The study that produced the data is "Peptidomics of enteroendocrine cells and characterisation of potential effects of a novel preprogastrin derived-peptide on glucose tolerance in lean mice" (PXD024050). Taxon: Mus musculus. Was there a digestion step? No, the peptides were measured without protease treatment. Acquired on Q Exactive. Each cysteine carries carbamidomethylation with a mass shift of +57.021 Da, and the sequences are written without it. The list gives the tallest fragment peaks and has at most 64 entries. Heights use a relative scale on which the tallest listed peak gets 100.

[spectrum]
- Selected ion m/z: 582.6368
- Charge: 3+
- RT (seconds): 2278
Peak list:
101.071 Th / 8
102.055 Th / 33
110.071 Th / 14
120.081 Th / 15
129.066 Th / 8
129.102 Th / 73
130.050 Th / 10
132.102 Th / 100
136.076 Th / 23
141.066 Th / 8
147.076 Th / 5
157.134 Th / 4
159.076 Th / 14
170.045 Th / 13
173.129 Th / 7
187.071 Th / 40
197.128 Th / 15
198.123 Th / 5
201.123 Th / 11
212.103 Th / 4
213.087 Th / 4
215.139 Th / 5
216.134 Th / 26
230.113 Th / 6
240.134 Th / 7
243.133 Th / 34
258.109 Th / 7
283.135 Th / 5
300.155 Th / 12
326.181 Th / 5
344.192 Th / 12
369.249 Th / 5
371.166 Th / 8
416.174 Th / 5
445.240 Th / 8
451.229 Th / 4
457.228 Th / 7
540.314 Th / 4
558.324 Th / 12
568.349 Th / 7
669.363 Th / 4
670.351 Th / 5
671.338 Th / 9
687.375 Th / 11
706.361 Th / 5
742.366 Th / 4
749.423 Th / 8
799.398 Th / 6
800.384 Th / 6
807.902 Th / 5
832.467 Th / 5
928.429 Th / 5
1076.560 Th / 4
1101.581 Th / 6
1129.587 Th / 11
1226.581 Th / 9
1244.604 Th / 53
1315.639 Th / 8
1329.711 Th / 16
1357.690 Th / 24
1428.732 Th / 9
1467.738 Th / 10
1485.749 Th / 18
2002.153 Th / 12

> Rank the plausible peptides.
SKQTLEKENADLAGEL
Match confidence: firm, 99%
Not ruled out: none

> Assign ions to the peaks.
y1+ (132.102); b2+ (216.134); b3+ (344.192); b4+ (445.240); b5+ (558.324); b10+ (1129.587); b11+ (1244.604); b12+ (1357.690); b13+ (1428.732); b14+ (1485.749); b15++ (807.902); y2-H2O+ (243.133); y3-H2O+ (300.155); b2-H2O+ (198.123); b3-H2O+ (326.181); b5-H2O+ (540.314); b6-H2O+ (669.363); b13-NH3++ (706.361); b14-H2O+ (1467.738); int(AG) (129.066); int(AD-CO) (159.076); int(AD) (187.071); int(TL-H2O) (197.128); int(QT-H2O) (212.103); int(TL) (215.139); int(QT) (230.113); int(AGE) (258.109); imm Q (101.071); imm E (102.055)

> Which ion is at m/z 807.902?
m/z 807.902 represents b15++, namely the first 15 residues (SKQTLEKENADLAGE), charge 2+.

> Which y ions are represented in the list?
y1.

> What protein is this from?
Myosin-11 (Myh11, O08638), residues 1225 to 1240.

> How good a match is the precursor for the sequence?
Taking 582.6354 as the calculated m/z, the error equals +2.4 ppm.